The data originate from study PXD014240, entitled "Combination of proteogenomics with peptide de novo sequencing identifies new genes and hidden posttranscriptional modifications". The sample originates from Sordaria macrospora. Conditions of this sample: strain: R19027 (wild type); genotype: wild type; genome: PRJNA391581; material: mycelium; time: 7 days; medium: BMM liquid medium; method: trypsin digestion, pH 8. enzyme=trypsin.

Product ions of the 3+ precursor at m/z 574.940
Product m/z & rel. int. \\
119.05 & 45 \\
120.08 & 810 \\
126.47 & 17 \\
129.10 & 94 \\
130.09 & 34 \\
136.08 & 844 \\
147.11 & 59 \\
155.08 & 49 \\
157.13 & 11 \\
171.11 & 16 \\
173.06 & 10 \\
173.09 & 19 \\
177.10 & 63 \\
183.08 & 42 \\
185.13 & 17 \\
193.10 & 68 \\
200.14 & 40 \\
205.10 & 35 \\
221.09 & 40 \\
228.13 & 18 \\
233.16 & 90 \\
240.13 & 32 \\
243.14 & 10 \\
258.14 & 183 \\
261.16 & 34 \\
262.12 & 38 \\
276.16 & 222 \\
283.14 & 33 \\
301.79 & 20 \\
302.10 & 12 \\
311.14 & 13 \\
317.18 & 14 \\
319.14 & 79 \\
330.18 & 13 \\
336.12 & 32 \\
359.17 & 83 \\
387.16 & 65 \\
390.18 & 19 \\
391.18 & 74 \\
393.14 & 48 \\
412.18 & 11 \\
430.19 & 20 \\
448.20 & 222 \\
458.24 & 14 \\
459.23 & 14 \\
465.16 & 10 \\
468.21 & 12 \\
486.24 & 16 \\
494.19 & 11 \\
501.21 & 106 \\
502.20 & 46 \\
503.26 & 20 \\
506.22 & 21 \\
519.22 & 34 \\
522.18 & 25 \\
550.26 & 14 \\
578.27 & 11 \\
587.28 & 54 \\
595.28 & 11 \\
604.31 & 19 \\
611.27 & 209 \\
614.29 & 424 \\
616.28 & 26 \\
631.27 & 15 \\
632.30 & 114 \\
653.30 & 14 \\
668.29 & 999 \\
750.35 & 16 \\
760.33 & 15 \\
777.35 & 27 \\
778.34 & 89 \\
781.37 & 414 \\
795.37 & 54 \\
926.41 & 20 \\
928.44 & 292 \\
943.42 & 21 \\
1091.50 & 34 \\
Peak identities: 147.11 (y1), 276.16 (y2), 391.18 (y3), 448.20 (y4), 611.27 (y5), 668.29 (y6), 781.37 (y7), 928.44 (y8), 1091.50 (y9), 519.22 (b5), 632.30 (b6), 795.37 (b7), 129.10 (y1-H2O), 130.09 (y1-NH3), 258.14 (y2-H2O), 430.19 (y4-H2O), 183.08 (b2-H2O), 387.16 (b4-H2O), 501.21 (b5-H2O), 614.29 (b6-H2O), 777.35 (b7-H2O), 778.34 (b7-NH3), 173.09 (a2), 604.31 (a6), 171.11 (int(LG)), 173.06 (int(GD)), 177.10 (int(GF-CO)), 193.10 (int(GY-CO)), 200.14 (int(NL-CO)), 205.10 (int(GF)), 221.09 (int(GY)), 228.13 (int(NL)), 233.16 (int(FL-CO)), 261.16 (int(FL)), 262.12 (int(FN)), 283.14 (int(YF-CO)), 302.10 (int(GDE)), 311.14 (int(YF)), 319.14 (int(GFN)), 336.12 (int(YGD)), 390.18 (int(AGFN)), 393.14 (int(GYGD)), 465.16 (int(YGDE)), 120.08 (immonium F), 136.08 (immonium Y)
Top candidate: EAGFNLYFLGYGDEK 0.99
Modified residues: none | Elemental formula: C81H111N17O25 | Explained intensity: 90% | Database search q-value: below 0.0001 | Protein match: Lactoylglutathione lyase (SMACR_03451, A0A8S8ZWS3) | Protein positions: 242-256 | Species: Sordaria macrospora | Stretches of unproven order: E1-N5